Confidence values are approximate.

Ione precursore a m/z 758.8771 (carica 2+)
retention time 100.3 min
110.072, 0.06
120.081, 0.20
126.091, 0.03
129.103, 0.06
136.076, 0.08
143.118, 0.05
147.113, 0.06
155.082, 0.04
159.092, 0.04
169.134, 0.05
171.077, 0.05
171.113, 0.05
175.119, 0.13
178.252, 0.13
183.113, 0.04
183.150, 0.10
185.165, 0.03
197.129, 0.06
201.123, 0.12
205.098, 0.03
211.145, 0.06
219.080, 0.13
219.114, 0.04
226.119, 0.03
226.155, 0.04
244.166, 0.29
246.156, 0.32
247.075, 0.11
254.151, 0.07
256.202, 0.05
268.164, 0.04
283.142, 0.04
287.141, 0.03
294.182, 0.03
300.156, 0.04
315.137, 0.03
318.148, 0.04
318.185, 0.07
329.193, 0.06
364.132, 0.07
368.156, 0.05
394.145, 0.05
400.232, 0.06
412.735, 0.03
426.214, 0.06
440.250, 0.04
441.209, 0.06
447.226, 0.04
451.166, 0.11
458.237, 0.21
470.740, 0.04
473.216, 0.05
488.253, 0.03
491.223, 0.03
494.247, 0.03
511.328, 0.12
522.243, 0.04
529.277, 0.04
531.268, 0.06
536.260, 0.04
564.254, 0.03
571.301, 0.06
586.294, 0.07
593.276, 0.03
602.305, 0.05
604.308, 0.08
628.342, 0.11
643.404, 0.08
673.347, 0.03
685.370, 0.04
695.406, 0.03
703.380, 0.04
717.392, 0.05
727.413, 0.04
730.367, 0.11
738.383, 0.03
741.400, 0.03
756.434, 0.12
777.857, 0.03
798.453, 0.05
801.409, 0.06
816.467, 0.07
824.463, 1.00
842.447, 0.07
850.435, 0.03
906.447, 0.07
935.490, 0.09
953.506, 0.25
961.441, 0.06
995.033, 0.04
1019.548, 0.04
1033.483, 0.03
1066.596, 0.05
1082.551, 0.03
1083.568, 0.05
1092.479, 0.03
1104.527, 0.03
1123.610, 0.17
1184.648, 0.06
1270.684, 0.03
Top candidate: DMFGLEPVGIPDAR
Estimated probability: 0.75
Other possibilities: DMFGLEPVGLPDAR (0.20)
Matched peaks under the best match: imm(F) (120.081) | internal-GL-CO (143.118) | internal-PV-CO (169.134) | internal-GL (171.113) | y1 (175.119) | internal-IP-CO (183.150) | internal-PV (197.129) | internal-FG (205.098) | internal-IP (211.145) | a2 (219.080) | y2 (246.156) | b2 (247.075) | internal-PVG (254.151) | internal-GIP (268.164) | internal-GLE (300.156) | internal-FGL (318.185) | b3 (394.145) | y8++ (412.735) | y4-NH3 (441.209) | internal-FGLE (447.226) | b4 (451.166) | y4 (458.237) | b5 (564.254) | y6 (628.342) | y7 (727.413) | y8 (824.463) | y9-H2O (935.490) | y9 (953.506) | y10 (1066.596) | y11 (1123.610) | y12 (1270.684)
Another precursor seems to contribute: DIPETVVNASAAAAC[+57.0215]AGAAMAPGR [z=3] - y3 (329.193) | y4 (400.232) | y5 (531.268) | y6 (602.305) | y7 (673.347) | y8 (730.367) | y9 (801.409) | y10 (961.441)

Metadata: This sample is of Moorella thermoacetica ATCC 39073 origin. Peptides were produced with trypsin as the protease. Tandem mass spectra were obtained on Orbitrap Fusion Lumos by means of HCD fragmentation.